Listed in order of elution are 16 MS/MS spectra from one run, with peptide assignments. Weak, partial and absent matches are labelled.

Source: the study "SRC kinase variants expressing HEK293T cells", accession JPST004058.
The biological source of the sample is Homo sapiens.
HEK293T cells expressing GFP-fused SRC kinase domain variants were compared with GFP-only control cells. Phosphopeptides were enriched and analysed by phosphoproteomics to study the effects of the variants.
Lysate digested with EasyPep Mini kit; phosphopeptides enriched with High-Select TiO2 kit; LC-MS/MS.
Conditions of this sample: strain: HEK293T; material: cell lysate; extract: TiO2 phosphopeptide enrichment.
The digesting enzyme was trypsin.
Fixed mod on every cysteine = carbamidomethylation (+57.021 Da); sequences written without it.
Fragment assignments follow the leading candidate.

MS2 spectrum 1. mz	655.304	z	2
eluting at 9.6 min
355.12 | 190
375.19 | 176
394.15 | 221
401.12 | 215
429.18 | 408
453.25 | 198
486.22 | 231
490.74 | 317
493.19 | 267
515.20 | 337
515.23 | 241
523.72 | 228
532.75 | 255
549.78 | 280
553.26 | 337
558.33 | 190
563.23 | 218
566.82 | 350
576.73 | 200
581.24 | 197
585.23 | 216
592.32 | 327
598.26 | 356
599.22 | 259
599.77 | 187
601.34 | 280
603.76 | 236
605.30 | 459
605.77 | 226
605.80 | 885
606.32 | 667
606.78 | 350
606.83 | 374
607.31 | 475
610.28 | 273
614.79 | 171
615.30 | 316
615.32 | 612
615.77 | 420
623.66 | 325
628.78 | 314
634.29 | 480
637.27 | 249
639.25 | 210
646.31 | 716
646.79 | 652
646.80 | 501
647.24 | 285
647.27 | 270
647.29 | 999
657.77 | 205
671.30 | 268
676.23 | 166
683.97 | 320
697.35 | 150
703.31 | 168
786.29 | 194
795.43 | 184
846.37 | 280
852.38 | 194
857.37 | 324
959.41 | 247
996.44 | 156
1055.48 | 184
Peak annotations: 515.20 y3 +PY(+79.97)R; 671.30 y4 +R; 857.37 y6 +GE; 429.18 y6^2; 453.25 b4; 795.43 b7 +GER; 401.12 y2-NH3; 606.32 precursor-H3PO4^2; 646.31 precursor-H2O^2; 646.79 precursor-NH3^2
Ranking:
- LTHTGERPY(+79.97)R [0.85]
- none of these [0.15]

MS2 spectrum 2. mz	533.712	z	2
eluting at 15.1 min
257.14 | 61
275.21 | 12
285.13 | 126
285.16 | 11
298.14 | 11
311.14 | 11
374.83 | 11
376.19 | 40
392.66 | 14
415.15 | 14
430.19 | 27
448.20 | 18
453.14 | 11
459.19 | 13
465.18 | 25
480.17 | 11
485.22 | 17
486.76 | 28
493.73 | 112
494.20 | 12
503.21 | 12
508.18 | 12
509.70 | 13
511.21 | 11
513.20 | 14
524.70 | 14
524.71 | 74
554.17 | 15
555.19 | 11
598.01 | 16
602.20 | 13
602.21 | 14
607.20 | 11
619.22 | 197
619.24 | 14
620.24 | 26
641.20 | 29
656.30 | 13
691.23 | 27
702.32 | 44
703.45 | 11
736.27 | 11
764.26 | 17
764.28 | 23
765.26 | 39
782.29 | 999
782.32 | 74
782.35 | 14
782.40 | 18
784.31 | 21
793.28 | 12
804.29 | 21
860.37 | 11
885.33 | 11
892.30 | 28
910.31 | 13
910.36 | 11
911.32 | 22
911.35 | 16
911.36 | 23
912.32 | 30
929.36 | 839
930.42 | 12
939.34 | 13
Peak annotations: 376.19 y3 +SNR; 619.22 y4 +Y(+79.97); 782.29 y5 +Y; 929.36 y6 +F; 465.18 y6^2; 285.13 b2 +HF; 448.20 b3 +Y; 691.23 b4 +Y(+79.97); 892.30 b6 +SN; 602.20 y4-NH3; 764.28 y5-H2O; 765.26 y5-NH3; 911.35 y6-H2O; 912.32 y6-NH3; 430.19 b3-H2O; 257.14 a2; 524.71 precursor-H2O^2; 311.14 int(FY); 554.17 int(FYY(+79.97)); 641.20 int(FYY(+79.97)S)
Ranking:
- HFYY(+79.97)SNR [0.99]

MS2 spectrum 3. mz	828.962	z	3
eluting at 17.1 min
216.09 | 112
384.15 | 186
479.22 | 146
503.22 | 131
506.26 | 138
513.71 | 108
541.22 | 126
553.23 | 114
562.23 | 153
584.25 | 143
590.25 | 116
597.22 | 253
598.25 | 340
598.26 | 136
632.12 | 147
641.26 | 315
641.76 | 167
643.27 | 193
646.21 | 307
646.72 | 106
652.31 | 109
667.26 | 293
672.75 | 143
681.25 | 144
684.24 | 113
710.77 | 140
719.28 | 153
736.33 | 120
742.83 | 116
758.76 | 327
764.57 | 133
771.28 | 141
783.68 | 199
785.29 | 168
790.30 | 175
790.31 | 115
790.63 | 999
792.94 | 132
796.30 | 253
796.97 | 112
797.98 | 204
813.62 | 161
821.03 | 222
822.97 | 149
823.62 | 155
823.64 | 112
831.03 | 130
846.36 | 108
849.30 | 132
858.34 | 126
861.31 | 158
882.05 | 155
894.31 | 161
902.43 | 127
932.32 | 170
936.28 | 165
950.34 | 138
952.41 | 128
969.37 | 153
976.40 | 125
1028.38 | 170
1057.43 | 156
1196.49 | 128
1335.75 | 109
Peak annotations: 950.34 y8; 646.21 y11^2 +SS(+79.97)S; 758.76 y14^2 +GPA; 684.24 b6; 771.28 b7 +S; 969.37 b9 +PT; 513.71 b10^2 +G; 562.23 b11^2 +P; 641.26 b13^2 +AS; 861.31 b17^2; 932.32 y8-H2O; 597.22 y11-H3PO4^2; 681.25 y13-H3PO4^2; 849.30 y16-NH3^2; 553.23 b11-H2O^2; 719.28 b15-H3PO4^2; 796.30 precursor-H3PO4^3; 822.97 precursor-H2O^3
Ranking:
- DGDHVCSPTGPASS(+79.97)SGEDDDEDR [0.40]
- DGDHVCSPTGPASSS(+79.97)GEDDDEDR [0.35]
- DGDHVCSPTGPAS(+79.97)SSGEDDDEDR [0.10]
- none of these [0.15]
These differ only in where the modification sits.

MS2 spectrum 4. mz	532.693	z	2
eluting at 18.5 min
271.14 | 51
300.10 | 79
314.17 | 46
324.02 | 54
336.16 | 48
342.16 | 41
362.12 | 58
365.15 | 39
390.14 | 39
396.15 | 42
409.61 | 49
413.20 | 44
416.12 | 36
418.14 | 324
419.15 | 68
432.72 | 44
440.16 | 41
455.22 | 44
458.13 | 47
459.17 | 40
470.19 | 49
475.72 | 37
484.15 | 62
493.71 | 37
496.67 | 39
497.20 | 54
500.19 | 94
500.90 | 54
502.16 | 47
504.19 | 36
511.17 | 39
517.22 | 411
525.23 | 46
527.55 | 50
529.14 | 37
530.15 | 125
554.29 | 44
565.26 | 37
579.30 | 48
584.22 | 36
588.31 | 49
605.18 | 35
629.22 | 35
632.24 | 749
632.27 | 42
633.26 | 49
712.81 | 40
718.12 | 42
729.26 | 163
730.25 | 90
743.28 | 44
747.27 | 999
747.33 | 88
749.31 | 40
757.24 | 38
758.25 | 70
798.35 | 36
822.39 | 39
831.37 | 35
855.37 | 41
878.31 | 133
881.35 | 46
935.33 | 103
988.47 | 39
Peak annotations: 418.14 y2 +Y(+79.97)R; 517.22 y3 +V; 632.24 y4 +D; 747.27 y5 +D; 878.31 y6 +M; 935.33 y7 +G; 500.19 y3-NH3; 729.26 y5-H2O; 730.25 y5-NH3; 459.17 y7-H2O^2; 300.10 b3-H2O; 530.15 b5-H2O; 629.22 b6-H2O
Ranking:
- EGMDDVY(+79.97)R [0.99]

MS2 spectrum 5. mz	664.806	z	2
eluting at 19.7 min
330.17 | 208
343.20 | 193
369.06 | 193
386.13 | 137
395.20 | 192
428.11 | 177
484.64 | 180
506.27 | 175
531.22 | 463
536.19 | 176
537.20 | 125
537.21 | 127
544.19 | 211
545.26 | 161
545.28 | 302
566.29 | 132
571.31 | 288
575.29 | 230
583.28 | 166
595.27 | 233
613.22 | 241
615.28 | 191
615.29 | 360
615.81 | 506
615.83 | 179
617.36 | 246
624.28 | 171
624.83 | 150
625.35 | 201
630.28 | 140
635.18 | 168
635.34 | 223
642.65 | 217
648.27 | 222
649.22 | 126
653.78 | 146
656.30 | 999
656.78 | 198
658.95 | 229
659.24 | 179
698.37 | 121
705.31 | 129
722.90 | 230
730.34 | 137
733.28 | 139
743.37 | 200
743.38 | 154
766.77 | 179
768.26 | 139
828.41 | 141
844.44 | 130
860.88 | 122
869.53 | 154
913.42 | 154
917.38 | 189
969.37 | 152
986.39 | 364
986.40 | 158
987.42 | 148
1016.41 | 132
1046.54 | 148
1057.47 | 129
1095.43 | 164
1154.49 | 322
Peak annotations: 913.42 y7; 1057.47 y9 +GS; 531.22 b5; 630.28 b6 +V; 743.37 b7 +I; 986.40 b8 +Y(+79.97); 1154.49 b10 +PA; 969.37 b8-NH3; 615.81 precursor-H3PO4^2; 656.30 precursor-NH3^2
Ranking:
- RDGSDVIY(+79.97)PAR [0.99]

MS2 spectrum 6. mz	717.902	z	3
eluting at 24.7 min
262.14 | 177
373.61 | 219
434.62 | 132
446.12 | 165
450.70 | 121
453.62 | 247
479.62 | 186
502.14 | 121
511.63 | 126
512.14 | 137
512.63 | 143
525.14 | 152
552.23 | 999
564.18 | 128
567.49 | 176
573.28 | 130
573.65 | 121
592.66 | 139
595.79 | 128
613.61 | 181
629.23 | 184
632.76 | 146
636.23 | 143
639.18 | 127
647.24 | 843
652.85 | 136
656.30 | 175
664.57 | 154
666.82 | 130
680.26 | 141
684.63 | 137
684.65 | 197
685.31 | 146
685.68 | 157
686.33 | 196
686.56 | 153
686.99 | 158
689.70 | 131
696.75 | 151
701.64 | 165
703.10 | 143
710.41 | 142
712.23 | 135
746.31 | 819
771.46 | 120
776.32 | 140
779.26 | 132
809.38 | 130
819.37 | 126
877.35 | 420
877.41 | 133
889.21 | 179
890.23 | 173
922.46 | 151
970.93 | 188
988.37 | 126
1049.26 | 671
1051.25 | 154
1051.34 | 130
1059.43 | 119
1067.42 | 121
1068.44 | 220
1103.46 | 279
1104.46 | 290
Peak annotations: 647.24 y4; 746.31 y5 +V; 877.35 y6 +M; 1103.46 y8 +PE; 552.23 y8^2; 889.21 b6; 1049.26 b7 +C; 525.14 b7^2; 573.65 b8^2 +P; 629.23 y4-H2O; 988.37 y7-H2O; 712.23 precursor-NH3^3; 1104.46 y8+i
Ranking:
- GHMCY(+79.97)CCPEMVEY(+79.97)QK [0.90]

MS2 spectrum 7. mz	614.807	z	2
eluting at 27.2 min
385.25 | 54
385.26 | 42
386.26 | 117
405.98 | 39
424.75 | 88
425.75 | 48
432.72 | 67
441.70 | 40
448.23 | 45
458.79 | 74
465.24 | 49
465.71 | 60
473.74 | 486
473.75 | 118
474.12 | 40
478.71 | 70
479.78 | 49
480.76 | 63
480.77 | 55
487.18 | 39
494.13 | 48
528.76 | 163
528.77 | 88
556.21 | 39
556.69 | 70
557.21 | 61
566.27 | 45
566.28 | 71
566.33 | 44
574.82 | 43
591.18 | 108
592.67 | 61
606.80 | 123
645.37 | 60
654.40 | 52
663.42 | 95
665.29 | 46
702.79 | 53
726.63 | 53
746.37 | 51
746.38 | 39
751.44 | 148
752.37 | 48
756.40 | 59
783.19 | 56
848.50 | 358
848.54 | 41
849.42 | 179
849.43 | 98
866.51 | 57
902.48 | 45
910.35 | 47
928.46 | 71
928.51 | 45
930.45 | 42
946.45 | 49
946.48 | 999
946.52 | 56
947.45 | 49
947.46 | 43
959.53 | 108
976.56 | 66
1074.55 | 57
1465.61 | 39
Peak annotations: 385.25 y3 +PIR; 752.37 y6 +TVS(+79.97); 849.43 y7 +P; 946.48 y8 +P; 473.74 y8^2; 1074.55 y9 +Q; 654.40 y6-H3PO4; 751.44 y7-H3PO4; 848.50 y8-H3PO4; 928.46 y8-H2O; 424.75 y8-H3PO4^2; 976.56 y9-H3PO4; 528.76 y9-H2O^2; 746.38 b8-H3PO4
Ranking:
- GPQPPTVS(+79.97)PIR [0.85]
- GPQPPT(+79.97)VSPIR [0.10]
These differ only in where the modification sits.

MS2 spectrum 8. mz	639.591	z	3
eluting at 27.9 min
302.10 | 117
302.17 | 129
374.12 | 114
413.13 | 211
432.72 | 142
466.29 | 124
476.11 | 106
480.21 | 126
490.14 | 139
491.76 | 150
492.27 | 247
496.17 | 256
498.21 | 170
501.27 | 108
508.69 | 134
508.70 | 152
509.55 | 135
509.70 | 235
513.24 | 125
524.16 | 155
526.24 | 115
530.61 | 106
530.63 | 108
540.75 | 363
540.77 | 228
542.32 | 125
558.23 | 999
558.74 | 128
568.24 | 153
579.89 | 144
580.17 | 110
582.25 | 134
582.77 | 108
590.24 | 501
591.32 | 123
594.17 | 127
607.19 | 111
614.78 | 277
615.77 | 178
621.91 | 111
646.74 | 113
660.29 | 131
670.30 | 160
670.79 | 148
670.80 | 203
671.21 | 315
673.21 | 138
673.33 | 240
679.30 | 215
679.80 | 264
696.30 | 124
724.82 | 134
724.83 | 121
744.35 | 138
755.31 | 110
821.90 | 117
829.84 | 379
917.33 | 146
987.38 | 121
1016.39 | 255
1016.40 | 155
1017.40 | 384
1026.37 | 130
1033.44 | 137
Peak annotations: 1016.39 y7; 508.70 y7^2; 558.23 y8^2 +V; 614.78 y9^2 +I; 679.30 y10^2 +E; 829.84 y13^2 +DGE; 374.12 b3 +EED; 670.30 y10-H2O^2; 670.79 y10-NH3^2; 413.13 b4-H2O; 671.21 b6-H2O; 302.10 int(EDG); 670.80 y10-H2O^2+i
Ranking:
- EEDGEEIVTY(+79.97)DHLCK [0.90]

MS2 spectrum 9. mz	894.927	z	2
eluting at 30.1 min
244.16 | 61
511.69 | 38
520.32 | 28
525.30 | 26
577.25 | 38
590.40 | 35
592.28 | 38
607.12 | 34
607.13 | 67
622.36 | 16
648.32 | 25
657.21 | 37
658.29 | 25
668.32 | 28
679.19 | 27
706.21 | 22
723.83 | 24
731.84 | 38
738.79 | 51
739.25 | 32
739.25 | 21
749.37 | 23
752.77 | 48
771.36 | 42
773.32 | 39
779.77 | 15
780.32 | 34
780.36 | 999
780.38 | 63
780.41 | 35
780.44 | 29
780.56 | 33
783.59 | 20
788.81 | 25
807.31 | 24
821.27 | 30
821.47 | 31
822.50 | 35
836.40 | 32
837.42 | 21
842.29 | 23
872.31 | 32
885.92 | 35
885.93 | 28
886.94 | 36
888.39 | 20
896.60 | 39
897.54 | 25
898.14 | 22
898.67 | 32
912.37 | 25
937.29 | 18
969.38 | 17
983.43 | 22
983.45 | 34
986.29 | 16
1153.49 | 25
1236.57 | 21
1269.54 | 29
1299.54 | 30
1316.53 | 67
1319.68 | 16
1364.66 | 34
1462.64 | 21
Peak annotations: 244.16 y2 +PK; 520.32 y4 +LY; 821.47 y7 +TVT; 1236.57 y10 +GY(+79.97)D; 1462.64 y12 +PE; 731.84 y12^2; 780.36 y13^2 +P; 1269.54 b11; 771.36 y13-H2O^2; 885.92 precursor-H2O^2
Ranking:
- TKPPEGY(+79.97)DTVTLYPK [0.85]
- none of these [0.15]

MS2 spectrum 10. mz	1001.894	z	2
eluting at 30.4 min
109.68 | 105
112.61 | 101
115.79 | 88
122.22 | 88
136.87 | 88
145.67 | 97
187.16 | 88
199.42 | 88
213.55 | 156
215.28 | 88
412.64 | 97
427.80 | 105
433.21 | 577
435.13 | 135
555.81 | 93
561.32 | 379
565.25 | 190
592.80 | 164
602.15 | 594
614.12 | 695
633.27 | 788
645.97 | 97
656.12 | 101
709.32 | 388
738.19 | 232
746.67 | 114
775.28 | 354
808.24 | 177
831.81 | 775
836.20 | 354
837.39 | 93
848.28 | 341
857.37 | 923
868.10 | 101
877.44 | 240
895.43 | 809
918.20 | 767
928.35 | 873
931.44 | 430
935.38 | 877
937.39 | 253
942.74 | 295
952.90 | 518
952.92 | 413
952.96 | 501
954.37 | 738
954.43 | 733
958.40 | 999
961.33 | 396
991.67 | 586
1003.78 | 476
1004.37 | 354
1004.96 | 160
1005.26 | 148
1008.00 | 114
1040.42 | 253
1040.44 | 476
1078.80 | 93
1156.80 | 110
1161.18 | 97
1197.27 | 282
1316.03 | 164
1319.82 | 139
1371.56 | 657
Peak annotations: 709.32 y6; 1040.42 y9 +SED; 928.35 y16^2; 935.38 y8-H2O; 952.90 precursor-H3PO4^2
Ranking:
- FPTDY(+79.97)ASTSEDEFGSNR [0.85]
- none of these [0.15]

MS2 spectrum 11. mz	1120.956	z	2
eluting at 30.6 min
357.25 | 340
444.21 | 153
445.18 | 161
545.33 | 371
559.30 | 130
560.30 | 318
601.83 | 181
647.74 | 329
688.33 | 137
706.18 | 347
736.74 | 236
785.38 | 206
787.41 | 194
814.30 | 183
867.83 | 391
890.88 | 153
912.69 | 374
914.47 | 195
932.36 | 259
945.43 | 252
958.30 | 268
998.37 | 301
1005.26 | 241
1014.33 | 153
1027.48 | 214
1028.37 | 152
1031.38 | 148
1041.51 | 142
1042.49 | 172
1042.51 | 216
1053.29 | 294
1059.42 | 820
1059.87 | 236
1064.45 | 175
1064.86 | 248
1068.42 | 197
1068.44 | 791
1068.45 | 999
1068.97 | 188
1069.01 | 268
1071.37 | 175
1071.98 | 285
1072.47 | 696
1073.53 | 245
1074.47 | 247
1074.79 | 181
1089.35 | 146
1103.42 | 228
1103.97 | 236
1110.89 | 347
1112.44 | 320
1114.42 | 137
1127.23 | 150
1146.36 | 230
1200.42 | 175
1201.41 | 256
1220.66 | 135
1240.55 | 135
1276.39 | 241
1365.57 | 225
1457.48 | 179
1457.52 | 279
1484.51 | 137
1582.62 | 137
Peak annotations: 559.30 y6; 688.33 y7 +E; 785.38 y8 +P; 1041.51 y11 +GAQ; 445.18 b4; 1014.33 b9; 1200.42 b10 +W; 1068.44 y20-H2O^2; 1071.98 precursor-H3PO4^2; 1112.44 precursor-NH3^2; 1072.47 precursor-H3PO4^2+i
Ranking:
- SGNWESS(+79.97)EGWGAQPEGAGAQR [0.45]
- SGNWES(+79.97)SEGWGAQPEGAGAQR [0.40]
- S(+79.97)GNWESSEGWGAQPEGAGAQR [0.10]
These differ only in where the modification sits.

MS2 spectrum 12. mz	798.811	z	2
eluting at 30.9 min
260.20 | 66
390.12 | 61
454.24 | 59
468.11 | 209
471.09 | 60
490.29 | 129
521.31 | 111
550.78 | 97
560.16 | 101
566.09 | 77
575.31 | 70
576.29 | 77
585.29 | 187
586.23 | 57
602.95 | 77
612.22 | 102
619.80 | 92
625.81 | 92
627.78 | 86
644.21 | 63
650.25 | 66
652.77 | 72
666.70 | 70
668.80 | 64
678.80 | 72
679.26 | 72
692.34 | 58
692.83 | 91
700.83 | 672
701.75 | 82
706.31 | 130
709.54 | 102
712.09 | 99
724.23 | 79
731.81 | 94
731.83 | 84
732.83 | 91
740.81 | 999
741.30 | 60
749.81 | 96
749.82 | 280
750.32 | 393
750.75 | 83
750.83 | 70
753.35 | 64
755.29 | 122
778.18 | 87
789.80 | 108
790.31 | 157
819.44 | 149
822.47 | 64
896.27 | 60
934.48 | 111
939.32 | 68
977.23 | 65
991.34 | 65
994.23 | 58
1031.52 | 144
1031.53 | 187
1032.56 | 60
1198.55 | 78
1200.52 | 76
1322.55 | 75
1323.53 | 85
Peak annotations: 260.20 y2 +LK; 490.29 y4 +TE; 819.44 y7 +SEI; 934.48 y8 +D; 1031.53 y9 +P; 755.29 y13^2; 566.09 b5; 778.18 b7 +PD; 994.23 b9 +SE; 550.78 y10-H3PO4^2; 706.31 y13-H3PO4^2; 468.11 b5-H3PO4; 896.27 b9-H3PO4; 749.82 precursor-H3PO4^2; 789.80 precursor-H2O^2; 790.31 precursor-NH3^2; 750.32 precursor-H3PO4^2+i
Ranking:
- SGS(+79.97)SS(+79.97)PDSEITELK [0.55]
- SGSS(+79.97)S(+79.97)PDSEITELK [0.35]
These differ only in where the modification sits.

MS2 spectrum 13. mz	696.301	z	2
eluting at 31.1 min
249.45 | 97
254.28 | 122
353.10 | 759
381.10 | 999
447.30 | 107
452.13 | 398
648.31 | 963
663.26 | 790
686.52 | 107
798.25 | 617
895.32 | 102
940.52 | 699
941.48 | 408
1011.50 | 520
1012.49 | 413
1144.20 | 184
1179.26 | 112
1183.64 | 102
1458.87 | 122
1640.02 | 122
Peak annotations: 1011.50 y8; 381.10 b2 +HY(+79.97); 452.13 b3 +A; 353.10 a2
Ranking:
- HY(+79.97)APLQAY(+79.97)LR [0.60]
- none of these [0.40]

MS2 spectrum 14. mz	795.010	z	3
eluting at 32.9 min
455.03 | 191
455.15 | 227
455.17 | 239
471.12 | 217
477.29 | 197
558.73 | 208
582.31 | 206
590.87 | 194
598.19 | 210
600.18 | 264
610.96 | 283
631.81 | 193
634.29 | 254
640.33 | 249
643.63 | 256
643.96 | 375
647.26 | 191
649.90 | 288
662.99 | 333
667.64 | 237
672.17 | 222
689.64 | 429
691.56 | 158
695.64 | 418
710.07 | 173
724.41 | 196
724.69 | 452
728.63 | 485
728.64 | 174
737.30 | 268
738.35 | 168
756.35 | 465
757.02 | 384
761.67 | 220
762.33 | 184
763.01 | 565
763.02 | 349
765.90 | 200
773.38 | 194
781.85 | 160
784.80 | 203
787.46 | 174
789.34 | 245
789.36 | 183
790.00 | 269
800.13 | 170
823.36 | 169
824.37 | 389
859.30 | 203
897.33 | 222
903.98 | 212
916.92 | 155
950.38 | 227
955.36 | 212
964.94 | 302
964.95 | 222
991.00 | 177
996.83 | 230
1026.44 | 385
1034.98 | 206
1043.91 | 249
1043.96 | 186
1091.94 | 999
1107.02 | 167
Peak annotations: 631.81 y11^2; 823.36 y14^2 +S(+79.97)SE; 964.94 y17^2 +PSV; 1091.94 y19^2 +SS(+79.97); 455.15 b4; 640.33 b7-H3PO4; 789.34 precursor-NH3^3
Ranking:
- SISS(+79.97)PSVS(+79.97)SETMDKPVDLSTR [0.15]
- SISS(+79.97)PSVSS(+79.97)ETMDKPVDLSTR [0.10]
- SISS(+79.97)PSVSSETMDKPVDLS(+79.97)TR [0.05]
- SISS(+79.97)PSVSSET(+79.97)MDKPVDLSTR [0.05]
- none of these [0.65]
These differ only in where the modification sits.

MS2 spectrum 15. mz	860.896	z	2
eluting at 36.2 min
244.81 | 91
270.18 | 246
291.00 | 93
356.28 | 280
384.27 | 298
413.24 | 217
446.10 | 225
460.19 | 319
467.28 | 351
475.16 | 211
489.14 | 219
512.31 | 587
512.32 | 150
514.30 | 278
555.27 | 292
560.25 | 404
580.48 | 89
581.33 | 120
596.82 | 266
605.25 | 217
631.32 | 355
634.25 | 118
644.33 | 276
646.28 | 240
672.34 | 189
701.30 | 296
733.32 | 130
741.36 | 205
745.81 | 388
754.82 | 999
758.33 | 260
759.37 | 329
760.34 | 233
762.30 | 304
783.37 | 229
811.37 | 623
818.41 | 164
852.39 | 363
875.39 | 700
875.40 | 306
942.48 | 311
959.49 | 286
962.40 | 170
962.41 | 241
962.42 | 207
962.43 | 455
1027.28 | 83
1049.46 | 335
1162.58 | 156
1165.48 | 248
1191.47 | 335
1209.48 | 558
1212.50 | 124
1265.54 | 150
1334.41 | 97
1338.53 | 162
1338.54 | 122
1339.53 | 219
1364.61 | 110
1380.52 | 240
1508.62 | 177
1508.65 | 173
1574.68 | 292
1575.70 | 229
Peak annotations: 560.25 y4; 762.30 y6 +SD; 875.39 y7 +I; 962.42 y8 +S; 1049.46 y9 +S; 1209.48 y10 +C; 605.25 y10^2; 1338.53 y11 +E; 1508.65 y13 +GI; 754.82 y13^2; 811.37 y14^2 +I; 270.18 b3 +VIG; 512.31 b5 +IE; 672.34 b6 +C; 759.37 b7 +S; 959.49 b9 +SI; 1574.68 b14; 1191.47 y10-H2O; 745.81 y13-H2O^2; 741.36 b7-H2O; 852.39 precursor-NH3^2; 413.24 int(IGIE); 446.10 int(SDY(+79.97)); 460.19 int(GIEC); 1339.53 y11+i
Ranking:
- VIGIECSSISDY(+79.97)AVK [0.99]

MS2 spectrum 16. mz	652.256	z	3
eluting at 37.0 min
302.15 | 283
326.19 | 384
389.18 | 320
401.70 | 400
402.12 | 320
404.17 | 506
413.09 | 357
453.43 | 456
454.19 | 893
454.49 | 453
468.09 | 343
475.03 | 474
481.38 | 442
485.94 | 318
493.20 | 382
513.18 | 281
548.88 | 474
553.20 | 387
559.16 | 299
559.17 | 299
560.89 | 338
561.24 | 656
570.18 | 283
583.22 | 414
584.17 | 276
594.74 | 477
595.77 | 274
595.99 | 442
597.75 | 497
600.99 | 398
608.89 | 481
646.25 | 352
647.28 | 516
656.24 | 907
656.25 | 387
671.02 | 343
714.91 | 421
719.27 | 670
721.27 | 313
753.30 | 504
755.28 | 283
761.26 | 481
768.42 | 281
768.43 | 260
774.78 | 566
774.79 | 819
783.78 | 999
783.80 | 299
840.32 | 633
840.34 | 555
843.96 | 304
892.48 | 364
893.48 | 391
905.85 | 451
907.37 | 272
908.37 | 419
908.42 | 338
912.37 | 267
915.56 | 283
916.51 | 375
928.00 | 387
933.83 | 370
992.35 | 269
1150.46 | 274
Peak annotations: 656.25 y4; 753.30 y5 +P; 907.37 y7 +GP; 454.19 y7^2; 597.75 y9^2 +WT; 719.27 y10^2 +Y(+79.97); 783.78 y11^2 +E; 840.34 y12^2 +I; 905.85 y13^2 +M; 389.18 b4; 761.26 b6 +EY(+79.97); 774.79 y11-H2O^2; 646.25 precursor-H2O^3; 559.16 int(EY(+79.97)W)
Ranking:
- SGMIEY(+79.97)WTGPPHEY(+79.97)K [0.99]